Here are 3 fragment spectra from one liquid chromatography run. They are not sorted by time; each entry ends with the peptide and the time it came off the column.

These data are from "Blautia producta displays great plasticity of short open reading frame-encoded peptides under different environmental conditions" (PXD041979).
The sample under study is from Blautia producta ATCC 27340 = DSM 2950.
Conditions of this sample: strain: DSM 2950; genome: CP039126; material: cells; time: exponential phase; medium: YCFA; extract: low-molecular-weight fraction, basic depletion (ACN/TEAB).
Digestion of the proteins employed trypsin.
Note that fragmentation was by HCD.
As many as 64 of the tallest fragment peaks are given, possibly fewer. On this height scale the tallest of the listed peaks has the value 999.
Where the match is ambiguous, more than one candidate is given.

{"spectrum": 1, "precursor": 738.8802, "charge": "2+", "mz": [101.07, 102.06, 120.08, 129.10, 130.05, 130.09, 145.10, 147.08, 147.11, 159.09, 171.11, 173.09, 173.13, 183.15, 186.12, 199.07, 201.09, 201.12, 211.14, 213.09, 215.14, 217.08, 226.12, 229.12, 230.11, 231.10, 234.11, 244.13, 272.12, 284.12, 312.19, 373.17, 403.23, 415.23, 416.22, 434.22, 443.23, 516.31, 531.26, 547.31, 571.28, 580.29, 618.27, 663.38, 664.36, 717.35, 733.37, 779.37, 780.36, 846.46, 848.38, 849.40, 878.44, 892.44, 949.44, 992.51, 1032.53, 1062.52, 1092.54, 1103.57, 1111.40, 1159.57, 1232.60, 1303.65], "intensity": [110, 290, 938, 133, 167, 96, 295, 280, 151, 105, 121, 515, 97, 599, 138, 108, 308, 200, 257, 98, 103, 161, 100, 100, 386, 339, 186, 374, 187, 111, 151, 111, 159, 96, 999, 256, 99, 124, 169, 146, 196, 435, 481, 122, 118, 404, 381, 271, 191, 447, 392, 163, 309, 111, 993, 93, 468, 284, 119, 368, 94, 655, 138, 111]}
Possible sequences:
1. IGFPITMVSN(+0.98)GPSR | 0.99
Fragment annotation: 120.08 (F immonium), 171.11 (b2), 312.19 (internal-PIT), 415.23 (b4), 416.22 (y4), 443.23 (internal-PITM), 531.26 (y5), 571.28 (y11-18^2), 580.29 (y11^2), 717.35 (y7), 848.38 (y8), 949.44 (y9), 1062.52 (y10), 1159.57 (y11)
Recorded at 96.4 min

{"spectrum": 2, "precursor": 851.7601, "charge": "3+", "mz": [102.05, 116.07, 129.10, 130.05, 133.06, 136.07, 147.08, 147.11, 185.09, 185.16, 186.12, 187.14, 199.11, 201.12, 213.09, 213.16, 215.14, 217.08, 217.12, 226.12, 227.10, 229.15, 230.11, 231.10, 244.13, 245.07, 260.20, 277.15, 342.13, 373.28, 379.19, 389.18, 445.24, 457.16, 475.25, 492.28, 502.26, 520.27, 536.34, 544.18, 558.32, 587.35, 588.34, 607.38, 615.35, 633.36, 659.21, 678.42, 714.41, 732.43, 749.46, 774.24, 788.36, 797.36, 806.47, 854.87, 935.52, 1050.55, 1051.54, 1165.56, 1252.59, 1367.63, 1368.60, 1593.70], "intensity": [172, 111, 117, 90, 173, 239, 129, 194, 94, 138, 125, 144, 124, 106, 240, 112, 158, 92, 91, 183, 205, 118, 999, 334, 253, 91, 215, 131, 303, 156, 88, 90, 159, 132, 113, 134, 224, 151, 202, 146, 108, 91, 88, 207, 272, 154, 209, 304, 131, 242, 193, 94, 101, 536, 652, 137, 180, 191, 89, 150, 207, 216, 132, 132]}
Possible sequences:
1. GSVYLLVIDPEDSDDEGAAAYILK | 0.99
Fragment annotation: 102.05 (E immonium), 129.10 (y1-18), 136.07 (Y immonium), 147.11 (y1), 185.09 (internal-DP-28), 185.16 (internal-LV-28), 187.14 (y3^2), 199.11 (internal-PE-28), 213.09 (internal-DP), 213.16 (internal-LV), 217.08 (internal-ED-28), 226.12 (b3-18), 227.10 (internal-PE), 244.13 (b3), 245.07 (internal-ED), 260.20 (y2), 277.15 (internal-YL), 342.13 (internal-DPE), 373.28 (y3), 389.18 (b4-18), 457.16 (internal-DPED), 492.28 (a5), 502.26 (b5-18), 520.27 (b5), 536.34 (y4), 544.18 (internal-PEDSD), 607.38 (y5), 615.35 (b6-18), 633.36 (b6), 659.21 (internal-PEDSDD), 678.42 (y6), 714.41 (b7-18), 732.43 (b7), 749.46 (y7), 788.36 (y15-18^2), 797.36 (y15^2), 806.47 (y8), 854.87 (y16^2), 935.52 (y9), 1050.55 (y10), 1165.56 (y11), 1252.59 (y12), 1367.63 (y13)
Recorded at 130.3 min

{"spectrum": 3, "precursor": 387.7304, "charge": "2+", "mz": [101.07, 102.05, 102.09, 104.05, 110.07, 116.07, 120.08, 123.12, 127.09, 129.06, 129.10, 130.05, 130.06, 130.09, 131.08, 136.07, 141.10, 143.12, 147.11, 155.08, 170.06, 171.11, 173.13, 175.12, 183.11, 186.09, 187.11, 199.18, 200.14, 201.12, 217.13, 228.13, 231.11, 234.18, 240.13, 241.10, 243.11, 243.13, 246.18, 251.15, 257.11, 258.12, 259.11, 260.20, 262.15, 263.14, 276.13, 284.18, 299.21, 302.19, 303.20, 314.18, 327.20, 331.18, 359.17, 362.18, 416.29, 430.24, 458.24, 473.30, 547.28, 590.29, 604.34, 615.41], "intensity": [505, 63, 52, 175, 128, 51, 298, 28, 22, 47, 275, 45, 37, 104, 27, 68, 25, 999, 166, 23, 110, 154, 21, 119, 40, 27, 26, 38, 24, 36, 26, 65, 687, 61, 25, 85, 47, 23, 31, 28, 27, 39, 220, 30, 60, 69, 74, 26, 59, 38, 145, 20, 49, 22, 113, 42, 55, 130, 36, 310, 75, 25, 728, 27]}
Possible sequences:
1. GIMGLGVK | 0.99
Fragment annotation: 104.05 (M immonium), 129.10 (y1-18), 130.09 (y1-17), 143.12 (a2), 147.11 (y1), 171.11 (b2), 228.13 (internal-GLG), 246.18 (y2), 303.20 (y3), 327.20 (internal-GLGV), 331.18 (a4), 359.17 (b4), 416.29 (y4), 473.30 (y5), 604.34 (y6)
Recorded at 58.0 min